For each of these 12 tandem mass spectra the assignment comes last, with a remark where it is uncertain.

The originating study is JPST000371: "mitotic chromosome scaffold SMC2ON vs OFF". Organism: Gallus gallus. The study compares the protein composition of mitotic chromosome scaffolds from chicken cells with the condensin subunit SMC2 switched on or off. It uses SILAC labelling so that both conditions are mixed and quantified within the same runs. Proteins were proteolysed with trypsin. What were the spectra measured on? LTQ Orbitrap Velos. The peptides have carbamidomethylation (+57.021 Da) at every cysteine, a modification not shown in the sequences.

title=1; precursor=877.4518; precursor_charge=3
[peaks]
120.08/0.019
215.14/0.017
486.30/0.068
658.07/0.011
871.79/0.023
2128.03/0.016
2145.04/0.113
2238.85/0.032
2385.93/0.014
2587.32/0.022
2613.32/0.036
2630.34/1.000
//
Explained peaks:
* 486.30 = y4
* 871.79 = prec-NH3+++
* 2128.03 = b20-NH3
* 2145.04 = b20
* 2630.34 = prec
Interpretation: AREEGRAPEQRPAPNTAPTDPTLR
How sure: 60%
Observed mass: 2629.334 Da

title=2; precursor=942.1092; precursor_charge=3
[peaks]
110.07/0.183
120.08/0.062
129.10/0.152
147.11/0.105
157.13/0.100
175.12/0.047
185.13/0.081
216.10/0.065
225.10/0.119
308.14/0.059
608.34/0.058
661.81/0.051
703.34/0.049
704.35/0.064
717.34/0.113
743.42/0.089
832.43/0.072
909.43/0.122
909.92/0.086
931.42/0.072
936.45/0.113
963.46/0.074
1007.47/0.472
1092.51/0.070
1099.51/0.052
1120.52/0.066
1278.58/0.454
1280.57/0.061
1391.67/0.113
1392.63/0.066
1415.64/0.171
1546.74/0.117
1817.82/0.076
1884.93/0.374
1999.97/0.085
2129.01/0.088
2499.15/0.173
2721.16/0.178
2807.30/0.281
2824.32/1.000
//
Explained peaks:
* 110.07 = imm(H)
* 120.08 = imm(F)
* 129.10 = y1-H2O
* 147.11 = y1
* 216.10 = internal SQ
* 225.10 = b2
* 308.14 = b3-H2O
* 608.34 = y5
* 717.34 = b13++
* 832.43 = y7
* 909.43 = y16++
* 931.42 = b17++
* 963.46 = y8
* 1007.47 = b9
* 1092.51 = y9
* 1278.58 = y11
* 1391.67 = y12
* 1415.64 = b13-H2O
* 1546.74 = b14
* 1817.82 = y16
* 2499.15 = y22
* 2824.32 = prec
Interpretation: HSTPHATFQPNSQIGEEMSHNSFIK
How sure: 90%
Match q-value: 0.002
Source protein: Apoptotic chromatin condensation inducer 1 (ACIN1, A0A8V0XM45)
Observed mass: 2823.306 Da
Order not fixed by the main ion series: H1-S2, P4-Q9, P10-Q13, G15-E16, S19-H20, N21-I24

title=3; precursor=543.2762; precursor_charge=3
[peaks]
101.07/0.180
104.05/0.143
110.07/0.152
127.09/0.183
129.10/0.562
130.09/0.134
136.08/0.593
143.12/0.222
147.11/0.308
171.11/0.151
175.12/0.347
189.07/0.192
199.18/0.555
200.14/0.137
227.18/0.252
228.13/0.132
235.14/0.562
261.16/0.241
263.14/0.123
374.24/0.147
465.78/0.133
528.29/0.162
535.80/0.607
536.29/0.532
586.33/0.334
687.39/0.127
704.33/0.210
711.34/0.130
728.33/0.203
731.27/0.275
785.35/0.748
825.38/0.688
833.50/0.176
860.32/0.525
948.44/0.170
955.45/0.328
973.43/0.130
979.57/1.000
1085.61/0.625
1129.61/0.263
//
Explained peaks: no assignments
Interpretation: none found
Observed mass: 1626.807 Da

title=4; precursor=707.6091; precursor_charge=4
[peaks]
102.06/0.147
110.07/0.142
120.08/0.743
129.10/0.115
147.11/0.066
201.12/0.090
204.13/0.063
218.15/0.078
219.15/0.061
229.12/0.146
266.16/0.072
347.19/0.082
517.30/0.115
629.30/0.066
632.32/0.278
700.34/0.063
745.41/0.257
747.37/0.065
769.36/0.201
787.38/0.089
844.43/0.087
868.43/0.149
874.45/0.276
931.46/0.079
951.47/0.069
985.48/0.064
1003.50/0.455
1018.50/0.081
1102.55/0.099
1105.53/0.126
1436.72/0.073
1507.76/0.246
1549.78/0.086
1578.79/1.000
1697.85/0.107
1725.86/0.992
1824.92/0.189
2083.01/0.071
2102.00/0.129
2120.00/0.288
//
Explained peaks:
* 102.06 = imm(E)
* 110.07 = imm(H)
* 120.08 = imm(F)
* 129.10 = y1-H2O
* 147.11 = y1
* 201.12 = y2-NH3
* 218.15 = y2
* 229.12 = internal DL
* 266.16 = b2
* 347.19 = y3
* 517.30 = y5
* 632.32 = y6
* 745.41 = y7
* 874.45 = y8
* 951.47 = b8
* 985.48 = y9-H2O
* 1003.50 = y9
* 1102.55 = y10
* 1436.72 = b12
* 1507.76 = b13
* 1578.79 = b14
* 1725.86 = b15
* 1824.92 = b16
* 2083.01 = b18
Interpretation: HKSPSDLWKEDLAAFVEELDAVEAK
How sure: 99%
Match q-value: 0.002
Source protein: DNA topoisomerase 2-alpha (TOP2A, O42130)
Observed mass: 2826.407 Da
Order not fixed by the main ion series: H1-K2, S3-W8, K9-L12, A21-V22

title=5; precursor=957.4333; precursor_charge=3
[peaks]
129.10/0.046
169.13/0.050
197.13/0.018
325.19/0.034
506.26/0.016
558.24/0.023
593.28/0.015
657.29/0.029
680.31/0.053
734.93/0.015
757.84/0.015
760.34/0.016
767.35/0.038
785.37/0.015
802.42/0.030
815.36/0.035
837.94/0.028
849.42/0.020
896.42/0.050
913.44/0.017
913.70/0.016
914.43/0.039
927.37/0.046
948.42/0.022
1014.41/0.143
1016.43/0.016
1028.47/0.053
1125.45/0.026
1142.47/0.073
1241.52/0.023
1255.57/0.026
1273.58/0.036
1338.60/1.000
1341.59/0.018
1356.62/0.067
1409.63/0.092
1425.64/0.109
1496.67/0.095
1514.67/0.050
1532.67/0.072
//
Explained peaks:
* 129.10 = y1-H2O
* 169.13 = internal PV-CO
* 197.13 = internal PV
* 325.19 = internal PVQ
* 506.26 = y5
* 593.28 = y6
* 657.29 = b6
* 680.31 = y7
* 757.84 = b16-H2O++
* 767.35 = y8
* 815.36 = b8
* 896.42 = b9-H2O
* 914.43 = b9
* 927.37 = y9
* 1014.41 = y10
* 1028.47 = b10
* 1125.45 = y11-NH3
* 1142.47 = y11
* 1241.52 = y12
* 1255.57 = b13-H2O
* 1273.58 = b13
* 1338.60 = y13
* 1356.62 = y27++
* 1409.63 = y14
* 1496.67 = y15
* 1514.67 = b16-H2O
* 1532.67 = b16
Interpretation: TGDHFVGTVNSGTTSAPVQSCSSSSGSQK
How sure: 99%
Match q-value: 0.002
Source protein: Histone-lysine N-methyltransferase (KMT2A, A0A8V0ZWT3)
Observed mass: 2869.278 Da
Order not fixed by the main ion series: T1-G2, D3-V6, G7-T8, S11-T13, S25-K29

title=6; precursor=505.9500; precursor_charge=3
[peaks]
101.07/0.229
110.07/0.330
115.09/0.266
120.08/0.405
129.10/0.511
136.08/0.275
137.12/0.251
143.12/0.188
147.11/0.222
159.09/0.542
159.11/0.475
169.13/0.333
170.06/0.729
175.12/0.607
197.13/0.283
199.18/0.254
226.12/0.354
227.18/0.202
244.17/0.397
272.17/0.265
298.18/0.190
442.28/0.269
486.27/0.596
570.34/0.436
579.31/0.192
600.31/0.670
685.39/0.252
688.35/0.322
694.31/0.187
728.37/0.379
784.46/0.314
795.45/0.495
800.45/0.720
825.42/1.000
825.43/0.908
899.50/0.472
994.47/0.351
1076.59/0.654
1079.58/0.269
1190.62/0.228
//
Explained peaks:
* 101.07 = imm(Q)
* 115.09 = a2
* 175.12 = y1
* 272.17 = y2
* 298.18 = internal PVT
* 442.28 = y4
* 570.34 = y5
* 579.31 = internal PVTPPS
* 795.45 = y7
* 1076.59 = y10
Interpretation: AAPVTPPSPQQAVPR
How sure: 85%
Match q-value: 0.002
Source protein: High molecular mass nuclear antigen (O57580)
Observed mass: 1514.828 Da
Order not fixed by the main ion series: A1-T5, P6-S8, P9-Q10, A12-V13

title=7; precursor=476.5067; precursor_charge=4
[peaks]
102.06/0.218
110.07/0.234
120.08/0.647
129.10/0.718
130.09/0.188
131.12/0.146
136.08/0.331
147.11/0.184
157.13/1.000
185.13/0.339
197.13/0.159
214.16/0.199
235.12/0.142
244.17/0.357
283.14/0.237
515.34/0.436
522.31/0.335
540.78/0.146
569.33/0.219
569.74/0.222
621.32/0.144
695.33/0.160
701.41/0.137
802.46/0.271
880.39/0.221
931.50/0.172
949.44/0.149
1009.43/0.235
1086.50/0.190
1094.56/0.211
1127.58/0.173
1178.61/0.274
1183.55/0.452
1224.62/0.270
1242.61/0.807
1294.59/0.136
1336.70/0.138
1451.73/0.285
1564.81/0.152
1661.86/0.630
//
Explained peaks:
* 102.06 = imm(E)
* 136.08 = imm(Y)
* 214.16 = a2
* 540.78 = y8++
* 1336.70 = y10
* 1451.73 = y11
* 1564.81 = y12
* 1661.86 = y13
Interpretation: QIPLDKQTVEEYRQR
How sure: 70%
Observed mass: 1901.998 Da

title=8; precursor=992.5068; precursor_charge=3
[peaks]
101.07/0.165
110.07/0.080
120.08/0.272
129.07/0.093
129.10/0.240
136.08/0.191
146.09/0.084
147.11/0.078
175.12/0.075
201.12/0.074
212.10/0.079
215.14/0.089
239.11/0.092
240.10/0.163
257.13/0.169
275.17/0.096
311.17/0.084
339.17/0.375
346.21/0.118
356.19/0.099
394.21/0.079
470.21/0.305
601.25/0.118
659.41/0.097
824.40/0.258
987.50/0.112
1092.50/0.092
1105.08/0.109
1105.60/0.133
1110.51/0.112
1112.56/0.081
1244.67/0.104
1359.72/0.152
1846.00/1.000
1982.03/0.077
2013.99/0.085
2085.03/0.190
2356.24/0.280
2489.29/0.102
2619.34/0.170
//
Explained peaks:
* 101.07 = a1
* 120.08 = imm(F)
* 175.12 = y1
* 339.17 = b3-H2O
* 1112.56 = y9
* 2619.34 = y23
Interpretation: QDLKETFIDSGVMSAIKEWLSPLPDR
How sure: 55%
Other contenders: AGQSPVNELNDGLCNDAINVALKHTPVK picked at isotope +1, 10%
Observed mass: 2974.499 Da

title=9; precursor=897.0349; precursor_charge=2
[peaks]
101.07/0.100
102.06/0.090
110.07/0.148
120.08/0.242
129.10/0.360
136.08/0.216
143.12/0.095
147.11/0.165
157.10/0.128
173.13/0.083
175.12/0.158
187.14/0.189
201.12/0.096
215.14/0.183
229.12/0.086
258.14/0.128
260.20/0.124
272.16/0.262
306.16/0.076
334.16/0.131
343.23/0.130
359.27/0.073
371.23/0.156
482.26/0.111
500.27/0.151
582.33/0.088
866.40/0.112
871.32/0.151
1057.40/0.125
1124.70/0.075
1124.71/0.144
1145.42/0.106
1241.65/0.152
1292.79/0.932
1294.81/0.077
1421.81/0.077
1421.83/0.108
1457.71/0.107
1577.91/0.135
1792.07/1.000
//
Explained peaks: no assignments
Interpretation: unassigned
Observed mass: 1792.055 Da

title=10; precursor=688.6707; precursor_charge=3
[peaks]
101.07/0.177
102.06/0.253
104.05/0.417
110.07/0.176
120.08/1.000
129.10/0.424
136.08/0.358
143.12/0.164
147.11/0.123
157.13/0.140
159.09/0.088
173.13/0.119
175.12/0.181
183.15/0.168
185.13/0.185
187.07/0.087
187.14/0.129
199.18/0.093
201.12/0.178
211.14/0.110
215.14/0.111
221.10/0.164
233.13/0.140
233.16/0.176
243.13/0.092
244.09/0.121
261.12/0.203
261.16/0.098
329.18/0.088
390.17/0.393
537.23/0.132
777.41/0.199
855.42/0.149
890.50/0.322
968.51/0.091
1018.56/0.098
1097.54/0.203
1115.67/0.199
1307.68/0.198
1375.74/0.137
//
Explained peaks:
* 102.06 = imm(E)
* 104.05 = imm(M)
* 120.08 = imm(F)
* 136.08 = imm(Y)
* 221.10 = y2
* 390.17 = internal PYE
* 537.23 = internal PYEF
* 855.42 = b8
* 968.51 = b9
* 1097.54 = b10
* 1307.68 = b12
Interpretation: TNGKDPELLEPIPYEFMA
How sure: 90%
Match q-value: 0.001
Source protein: Large ribosomal subunit protein eL21 (RPL21, R4GIQ2)
Observed mass: 2062.990 Da
Order not fixed by the main ion series: T1-L8, P11-I12, P13-F16, M17-A18

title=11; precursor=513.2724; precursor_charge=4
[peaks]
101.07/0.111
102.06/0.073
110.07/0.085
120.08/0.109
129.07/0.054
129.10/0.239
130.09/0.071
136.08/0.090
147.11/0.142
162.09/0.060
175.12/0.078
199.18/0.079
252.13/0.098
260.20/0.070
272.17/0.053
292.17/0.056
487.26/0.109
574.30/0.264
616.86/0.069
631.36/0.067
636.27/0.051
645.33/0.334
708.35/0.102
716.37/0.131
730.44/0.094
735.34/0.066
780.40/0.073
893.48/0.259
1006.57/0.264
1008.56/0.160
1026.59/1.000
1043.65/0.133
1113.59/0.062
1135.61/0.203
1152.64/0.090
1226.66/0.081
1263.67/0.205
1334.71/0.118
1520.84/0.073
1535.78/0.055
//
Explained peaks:
* 101.07 = imm(Q)
* 102.06 = imm(E)
* 110.07 = imm(H)
* 175.12 = y1
* 272.17 = y2
* 487.26 = y4
* 574.30 = y5
* 645.33 = y6
* 716.37 = y7
* 780.40 = b7
* 893.48 = b8
* 1006.57 = b9
* 1135.61 = b10
* 1263.67 = b11
* 1334.71 = b12
Interpretation: AKHDSQLLLEQAAASTNPR
How sure: 99%
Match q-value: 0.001
Observed mass: 2049.060 Da
Order not fixed by the main ion series: A1-L7, T16-N17

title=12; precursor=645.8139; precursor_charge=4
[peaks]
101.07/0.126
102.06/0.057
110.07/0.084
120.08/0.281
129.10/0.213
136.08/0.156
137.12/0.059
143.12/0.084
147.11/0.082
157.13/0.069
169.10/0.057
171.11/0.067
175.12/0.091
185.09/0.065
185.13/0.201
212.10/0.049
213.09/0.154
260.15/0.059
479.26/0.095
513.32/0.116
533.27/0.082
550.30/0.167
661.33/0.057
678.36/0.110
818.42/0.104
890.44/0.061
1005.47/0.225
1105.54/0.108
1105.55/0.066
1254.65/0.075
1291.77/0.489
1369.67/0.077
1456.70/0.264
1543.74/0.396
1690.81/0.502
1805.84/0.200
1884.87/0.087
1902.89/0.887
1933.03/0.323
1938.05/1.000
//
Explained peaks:
* 101.07 = imm(Q)
* 102.06 = imm(E)
* 120.08 = imm(F)
* 143.12 = internal AV-CO
* 169.10 = internal PA
* 171.11 = internal AV
* 175.12 = y1
* 185.09 = internal PD-CO
* 212.10 = b2
* 213.09 = internal PD
* 479.26 = b5
* 513.32 = y5
* 533.27 = b6-NH3
* 550.30 = b6
* 661.33 = b7-NH3
* 678.36 = b7
* 890.44 = b9
* 1254.65 = y11
* 1369.67 = y12
* 1456.70 = y13
* 1543.74 = y14
* 1690.81 = y15
* 1805.84 = y16
* 1884.87 = y17-H2O
* 1902.89 = y17
Interpretation: NPPAVAQPDFSSDEEREPTPIGAR
How sure: 99%
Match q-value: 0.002
Observed mass: 2579.226 Da
Order not fixed by the main ion series: N1-P2, P3-V5, E14-T19, P20-A23